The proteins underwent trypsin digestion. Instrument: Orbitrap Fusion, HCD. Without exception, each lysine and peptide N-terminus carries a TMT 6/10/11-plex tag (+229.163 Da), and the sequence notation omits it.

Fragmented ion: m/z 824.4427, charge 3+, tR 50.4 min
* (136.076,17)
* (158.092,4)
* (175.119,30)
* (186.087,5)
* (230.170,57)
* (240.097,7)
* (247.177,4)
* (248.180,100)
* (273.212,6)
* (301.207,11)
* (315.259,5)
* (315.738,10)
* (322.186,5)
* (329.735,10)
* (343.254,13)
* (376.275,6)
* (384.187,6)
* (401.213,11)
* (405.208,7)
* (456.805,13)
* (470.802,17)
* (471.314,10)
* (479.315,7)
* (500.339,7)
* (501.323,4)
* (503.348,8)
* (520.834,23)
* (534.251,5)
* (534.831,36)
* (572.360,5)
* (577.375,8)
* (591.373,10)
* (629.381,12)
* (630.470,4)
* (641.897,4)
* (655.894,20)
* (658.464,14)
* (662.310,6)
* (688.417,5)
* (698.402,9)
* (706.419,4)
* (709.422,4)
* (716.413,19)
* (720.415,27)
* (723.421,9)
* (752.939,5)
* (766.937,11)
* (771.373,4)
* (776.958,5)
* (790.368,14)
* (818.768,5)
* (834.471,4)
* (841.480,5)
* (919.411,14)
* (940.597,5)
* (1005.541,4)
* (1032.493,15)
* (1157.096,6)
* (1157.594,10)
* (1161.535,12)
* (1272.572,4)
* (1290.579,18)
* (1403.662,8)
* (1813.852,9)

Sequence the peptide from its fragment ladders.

A precursor at m/z 824.4427 with charge 3+ means a neutral mass of 2470.306 Da.

From a start of water plus a proton (19.018), the y ions read from the C-terminal end:
y1 175.119: +156.101 = R
y3 405.208: +230.089 = a gap, perhaps E + T, or M + V
y4 534.251: +129.043 = E
y5 662.310: +128.059 = Q
y6 790.368: +128.058 = Q
y7 919.411: +129.043 = E
y8 1032.493: +113.082 = L/I
y9 1161.535: +129.042 = E
y10 1290.579: +129.044 = E
y11 1403.662: +113.083 = L/I
y? 1813.852: +410.190 = a stretch that the mass alone does not identify
From the final y ion to the full peptide (MH+): 657.46 = a gap, perhaps A + K(+229.16), after taking off the terminal +229.16

b series, N-terminal end first, starting from the mass of a proton (1.007):
b1 301.207: +300.200 = A with the terminal +229.16
b2 658.464: +357.257 = K(+229.16)
b? 940.597: +282.133 = a stretch that the mass alone does not identify

b 940.597 plus y 1403.662 differs from the neutral mass plus two protons by 128.06 = Q

So far the sequence reads AK<gap 282.133>QLEELEQQE<gap 230.089>R, with masses in place of the unread parts. Mass does not tell L from I, so L stands for either.

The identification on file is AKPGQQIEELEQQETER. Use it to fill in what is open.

- PGQ: calculated 282.133, observed 282.133
- TE: calculated 230.090, observed 230.089
Whole peptide: calculated 2470.307 Da, measured 2470.306.

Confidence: confident, 99%
Matched peaks: 158.092: y1-NH3, 175.119: y1, 186.087: int(GQ), 230.170: tag ion, 273.212: a1, 301.207: b1, 329.735: b2²⁺, 405.208: y3, 470.802: b5²⁺, 534.251: y4, 534.831: b6²⁺, 591.373: b7²⁺, 630.470: a2, 655.894: b8²⁺, 658.464: b2, 662.310: y5, 720.415: b9²⁺, 776.958: b10²⁺, 790.368: y6, 818.768: precursor-NH3³⁺, 841.480: b11²⁺, 919.411: y7, 940.597: b5, 1032.493: y8, 1161.535: y9, 1272.572: y10-H2O, 1290.579: y10, 1403.662: y11, 1813.852: y15